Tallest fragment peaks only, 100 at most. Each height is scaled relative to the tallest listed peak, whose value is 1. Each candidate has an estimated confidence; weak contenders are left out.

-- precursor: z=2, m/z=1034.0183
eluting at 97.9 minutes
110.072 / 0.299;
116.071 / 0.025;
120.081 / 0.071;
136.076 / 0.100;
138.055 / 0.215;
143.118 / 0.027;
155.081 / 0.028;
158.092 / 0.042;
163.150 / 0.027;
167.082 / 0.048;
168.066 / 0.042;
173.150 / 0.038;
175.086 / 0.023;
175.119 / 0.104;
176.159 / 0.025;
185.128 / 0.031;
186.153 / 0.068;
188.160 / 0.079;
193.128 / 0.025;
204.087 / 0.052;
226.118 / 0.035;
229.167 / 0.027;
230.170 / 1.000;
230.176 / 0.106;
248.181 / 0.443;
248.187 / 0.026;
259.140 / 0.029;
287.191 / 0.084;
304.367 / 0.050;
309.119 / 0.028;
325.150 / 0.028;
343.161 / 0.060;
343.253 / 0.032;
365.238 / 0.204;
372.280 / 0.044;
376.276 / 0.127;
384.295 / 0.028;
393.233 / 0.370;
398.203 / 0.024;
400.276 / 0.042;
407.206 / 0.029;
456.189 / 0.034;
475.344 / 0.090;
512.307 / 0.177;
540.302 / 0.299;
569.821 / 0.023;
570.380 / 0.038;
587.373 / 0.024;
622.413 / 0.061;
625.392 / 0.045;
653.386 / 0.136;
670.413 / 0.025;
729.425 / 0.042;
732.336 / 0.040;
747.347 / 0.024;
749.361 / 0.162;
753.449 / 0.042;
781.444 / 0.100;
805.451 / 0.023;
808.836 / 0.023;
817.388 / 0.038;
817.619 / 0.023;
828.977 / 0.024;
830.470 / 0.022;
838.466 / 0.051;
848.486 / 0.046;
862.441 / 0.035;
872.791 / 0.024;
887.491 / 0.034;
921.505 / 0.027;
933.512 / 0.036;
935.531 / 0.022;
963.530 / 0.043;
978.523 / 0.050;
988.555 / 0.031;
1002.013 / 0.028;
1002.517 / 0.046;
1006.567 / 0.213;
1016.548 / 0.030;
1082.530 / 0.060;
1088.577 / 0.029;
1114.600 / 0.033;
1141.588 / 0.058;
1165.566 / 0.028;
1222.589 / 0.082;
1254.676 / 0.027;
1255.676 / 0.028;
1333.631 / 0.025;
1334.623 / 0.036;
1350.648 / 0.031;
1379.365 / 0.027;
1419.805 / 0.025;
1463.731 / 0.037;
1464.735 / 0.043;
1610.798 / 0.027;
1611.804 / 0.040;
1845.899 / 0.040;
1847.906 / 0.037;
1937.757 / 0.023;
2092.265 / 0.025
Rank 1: (+229.16)-YFLQGM(+15.99)GYIPSASMTR
How sure: 0.99
PTMs: a TMT 6/10/11-plex tag on the N-terminus and oxidation on M6
Monoisotopic mass: 2066.0168 Da
Precursor mass error: +2.5 ppm
Cleavages seen: 10 of 15
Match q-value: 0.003
Organism: Homo sapiens
Precursor neutral mass: 2066.022 Da
Stretches of unproven order: G7-Y8, P10-S13, M14-T15
Fragment assignments: imm. F at 120.081; imm. Y at 136.076; y1-NH3 at 158.092; y1 at 175.119; whole tag at 230.170; y2-NH3 at 259.140; internal PSAS at 343.161; a1 at 365.238; b1 at 393.233; y3 at 407.206; a2 at 512.307; b2 at 540.302; a3 at 625.392; b3 at 653.386; y7-NH3 at 732.336; y7 at 749.361; a4 at 753.449; b4 at 781.444; b5 at 838.466; y8 at 862.441; b6-CH4SO at 921.505; b7-CH4SO at 978.523; prec-CH4SO++ at 1002.013; prec-CH4SO++ M+1 at 1002.517; y10 at 1082.530; b8-CH4SO at 1141.588; y11-CH4SO at 1165.566; y12-CH4SO at 1222.589; b9-CH4SO at 1254.676; b9-CH4SO M+1 at 1255.676; y13-CH4SO at 1350.648; y14-CH4SO at 1463.731; y14-CH4SO M+1 at 1464.735; y15-CH4SO at 1610.798; y15-CH4SO M+1 at 1611.804

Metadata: This one is from Homo sapiens. The sample: run type: fraction series; material: cells; fraction: 8. For digestion, trypsin was used. The instrument was Q Exactive HF, and the fragmentation method was HCD.